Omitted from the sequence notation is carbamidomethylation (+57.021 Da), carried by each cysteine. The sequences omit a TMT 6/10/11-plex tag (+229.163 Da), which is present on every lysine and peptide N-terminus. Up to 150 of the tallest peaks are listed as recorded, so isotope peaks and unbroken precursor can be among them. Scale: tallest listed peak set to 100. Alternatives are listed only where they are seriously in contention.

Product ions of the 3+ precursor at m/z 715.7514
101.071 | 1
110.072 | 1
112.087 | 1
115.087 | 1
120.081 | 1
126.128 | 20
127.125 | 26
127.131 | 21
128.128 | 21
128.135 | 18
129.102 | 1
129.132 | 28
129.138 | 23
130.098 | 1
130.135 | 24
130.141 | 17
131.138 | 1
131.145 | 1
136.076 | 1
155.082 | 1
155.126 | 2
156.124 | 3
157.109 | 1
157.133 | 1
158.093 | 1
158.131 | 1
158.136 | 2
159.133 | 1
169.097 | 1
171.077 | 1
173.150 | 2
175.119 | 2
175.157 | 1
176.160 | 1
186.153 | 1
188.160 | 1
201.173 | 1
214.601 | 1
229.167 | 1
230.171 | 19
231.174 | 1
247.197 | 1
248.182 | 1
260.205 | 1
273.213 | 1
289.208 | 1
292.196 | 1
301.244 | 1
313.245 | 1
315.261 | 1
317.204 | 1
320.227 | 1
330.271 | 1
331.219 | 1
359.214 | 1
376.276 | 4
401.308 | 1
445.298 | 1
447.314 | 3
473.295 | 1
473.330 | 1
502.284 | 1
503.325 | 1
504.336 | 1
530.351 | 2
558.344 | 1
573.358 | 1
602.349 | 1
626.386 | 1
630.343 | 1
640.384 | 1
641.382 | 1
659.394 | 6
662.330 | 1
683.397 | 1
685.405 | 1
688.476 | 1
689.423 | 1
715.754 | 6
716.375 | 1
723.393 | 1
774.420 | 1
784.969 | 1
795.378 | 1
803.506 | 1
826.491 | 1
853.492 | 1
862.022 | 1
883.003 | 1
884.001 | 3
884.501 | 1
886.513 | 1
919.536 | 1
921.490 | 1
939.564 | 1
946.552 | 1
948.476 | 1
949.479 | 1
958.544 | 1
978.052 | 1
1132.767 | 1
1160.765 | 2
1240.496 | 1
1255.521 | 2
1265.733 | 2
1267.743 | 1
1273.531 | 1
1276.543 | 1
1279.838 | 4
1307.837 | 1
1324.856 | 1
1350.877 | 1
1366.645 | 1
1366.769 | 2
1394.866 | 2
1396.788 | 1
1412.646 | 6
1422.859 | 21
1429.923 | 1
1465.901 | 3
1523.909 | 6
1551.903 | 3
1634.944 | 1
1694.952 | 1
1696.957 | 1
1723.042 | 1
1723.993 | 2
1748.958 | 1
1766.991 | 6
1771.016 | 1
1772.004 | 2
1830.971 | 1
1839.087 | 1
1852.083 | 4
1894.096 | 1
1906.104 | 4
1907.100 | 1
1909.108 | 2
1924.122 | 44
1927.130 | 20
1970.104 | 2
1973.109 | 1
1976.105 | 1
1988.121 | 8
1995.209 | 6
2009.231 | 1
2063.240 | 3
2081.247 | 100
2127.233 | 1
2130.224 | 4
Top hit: EKSKFDEM(ox)AK (90%)
Modified residues: oxidation on M8 | Molecular formula: C84[13C]16H165N17[15N]4O27S | Calculated mass: 2144.2323 Da | Matched intensity: 50% | Bond coverage: 8 of 9 | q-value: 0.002 | Protein match: High mobility group protein B3 (HMGB3, O15347) | Observed mass: 2144.232 Da | Residues whose order the peaks leave open: K2-S3
Annotation:
F immonium: 120.081
tag reporter: 126.128
tag reporter: 127.125
tag reporter: 127.131
tag reporter: 128.128
tag reporter: 128.135
tag reporter: 129.132
tag reporter: 129.138
tag reporter: 130.135
tag reporter: 130.141
tag reporter: 131.138
tag reporter: 131.145
cleaved tag: 230.171
cleaved tag isotope: 231.174
a1: 331.219
b1: 359.214
y1: 376.276
y2: 447.314
y3-CH4SO: 530.351
y4-CH4SO: 659.394
a2: 688.476
precursor(3+): 715.754
y4: 723.393
y5-CH4SO: 774.420
b3: 803.506
y6-CH4SO: 921.490
a4: 1132.767
b4: 1160.765
a5: 1279.838
b5: 1307.837
a6: 1394.866
b6: 1422.859
a7: 1523.909
b7: 1551.903
b8-CH4SO: 1634.944
y9-CH4SO: 1723.042

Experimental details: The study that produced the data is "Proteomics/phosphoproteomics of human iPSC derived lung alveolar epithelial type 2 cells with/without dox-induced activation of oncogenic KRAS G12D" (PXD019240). The sample analysed here came from Homo sapiens. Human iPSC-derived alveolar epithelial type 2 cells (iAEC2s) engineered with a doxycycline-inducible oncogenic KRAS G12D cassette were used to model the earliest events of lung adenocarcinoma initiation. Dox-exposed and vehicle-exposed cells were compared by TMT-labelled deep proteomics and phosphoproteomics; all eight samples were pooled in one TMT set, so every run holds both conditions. The sample: strain: iPSC line with NKX2-1 GFP and SFTPC tdTomato reporters; material: iPSC-derived alveolar epithelial type 2 cells; genotype: doxycycline-inducible KRAS G12D in AAVS1; extract: whole proteome; tmt mix: doxycycline vs vehicle. Protein digestion was performed with trypsin. Instrument: Q Exactive HF-X. Fragments with a clear isotope pattern were recalculated as singly charged ions.